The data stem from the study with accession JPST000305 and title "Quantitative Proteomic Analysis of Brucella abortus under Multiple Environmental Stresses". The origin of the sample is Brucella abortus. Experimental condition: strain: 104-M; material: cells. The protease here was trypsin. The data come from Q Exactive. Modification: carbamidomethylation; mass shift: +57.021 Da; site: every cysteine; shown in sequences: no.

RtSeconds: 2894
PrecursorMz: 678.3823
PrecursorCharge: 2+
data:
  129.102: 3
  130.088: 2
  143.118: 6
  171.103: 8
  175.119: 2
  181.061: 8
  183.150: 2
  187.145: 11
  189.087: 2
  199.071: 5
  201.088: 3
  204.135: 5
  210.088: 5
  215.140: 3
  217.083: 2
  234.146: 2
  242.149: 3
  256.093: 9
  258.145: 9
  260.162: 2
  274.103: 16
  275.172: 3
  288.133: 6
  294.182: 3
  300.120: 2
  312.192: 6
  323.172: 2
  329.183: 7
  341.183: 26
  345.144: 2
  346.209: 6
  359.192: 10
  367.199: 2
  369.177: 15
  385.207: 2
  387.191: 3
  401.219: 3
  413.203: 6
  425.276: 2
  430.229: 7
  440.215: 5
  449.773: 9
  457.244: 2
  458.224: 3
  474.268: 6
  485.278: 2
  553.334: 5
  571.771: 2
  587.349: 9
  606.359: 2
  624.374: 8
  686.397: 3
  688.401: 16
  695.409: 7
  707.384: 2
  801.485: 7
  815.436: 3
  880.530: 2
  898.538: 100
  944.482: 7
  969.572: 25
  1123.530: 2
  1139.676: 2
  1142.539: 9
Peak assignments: [(129.10, "y1-H2O"), (130.09, "y1-NH3"), (187.15, "internal LT-CO"), (189.09, "a2"), (199.07, "b2-H2O"), (204.14, "y2"), (215.14, "internal LT"), (217.08, "b2"), (242.15, "internal LQ"), (256.09, "b3-H2O"), (258.15, "y3-NH3"), (274.10, "b3"), (275.17, "y3"), (294.18, "internal PLT-H2O"), (312.19, "internal PLT"), (329.18, "y4-NH3"), (346.21, "y4"), (359.19, "a4"), (369.18, "b4-H2O"), (387.19, "b4"), (425.28, "internal PLTL"), (430.23, "a5"), (440.22, "b5-H2O"), (449.77, "y9++"), (457.24, "y5-NH3"), (458.22, "b5"), (474.27, "y5"), (553.33, "internal PLTLQ"), (587.35, "y6"), (624.37, "internal PLTLQA"), (688.40, "y7"), (801.49, "y8"), (880.53, "y9-H2O"), (898.54, "y9"), (969.57, "y10"), (1139.68, "y12")]
Sequence: ESGLAPLTLQAAGK
Probability: 99%
Modifications: none
Theoretical neutral mass: 1354.7456 Da
Precursor mass error: +3.3 ppm
Share of listed intensity explained: 72%
Protein's organism: Brucella abortus
Stretches of unproven order: E1-S2, G13-K14